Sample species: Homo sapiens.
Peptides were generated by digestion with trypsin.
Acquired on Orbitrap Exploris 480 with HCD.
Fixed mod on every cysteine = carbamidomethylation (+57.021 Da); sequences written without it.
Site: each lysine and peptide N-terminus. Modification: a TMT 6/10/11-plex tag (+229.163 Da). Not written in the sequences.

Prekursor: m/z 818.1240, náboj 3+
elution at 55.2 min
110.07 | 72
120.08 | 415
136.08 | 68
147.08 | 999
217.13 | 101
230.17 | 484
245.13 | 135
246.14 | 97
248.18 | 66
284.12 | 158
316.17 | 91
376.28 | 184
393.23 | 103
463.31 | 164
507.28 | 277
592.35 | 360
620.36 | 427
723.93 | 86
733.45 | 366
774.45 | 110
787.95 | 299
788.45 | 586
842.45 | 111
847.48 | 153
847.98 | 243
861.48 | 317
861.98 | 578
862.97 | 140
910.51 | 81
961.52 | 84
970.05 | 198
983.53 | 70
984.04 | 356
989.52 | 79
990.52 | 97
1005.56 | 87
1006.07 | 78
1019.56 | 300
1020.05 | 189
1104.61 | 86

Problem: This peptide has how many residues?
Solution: The peptide is 17 residues long.

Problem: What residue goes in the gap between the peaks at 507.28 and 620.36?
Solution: The peaks are 113.08 apart, matching leucine or isoleucine (L/I) with residue mass 113.08.

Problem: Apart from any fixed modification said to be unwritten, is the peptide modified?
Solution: No.

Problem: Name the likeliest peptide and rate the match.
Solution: YNILPEKEEFPFALGVQ [confident]

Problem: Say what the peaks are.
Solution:
| m/z | ion |
|---|---|
| 147.08 | y1 |
| 246.14 | y2 |
| 393.23 | b1 |
| 507.28 | b2 |
| 620.36 | b3 |
| 733.45 | b4 |
| 787.95 | b9++ |
| 861.48 | b10++ |
| 983.53 | b12++ |
| 989.52 | y9-H2O |
| 217.13 | internal FP-CO |
| 245.13 | internal FP |
| 316.17 | internal PFA |
| 120.08 | imm. F |
| 136.08 | imm. Y |
| 230.17 | whole tag |
| 861.98 | b10++ isotope |
| 990.52 | y9-H2O isotope |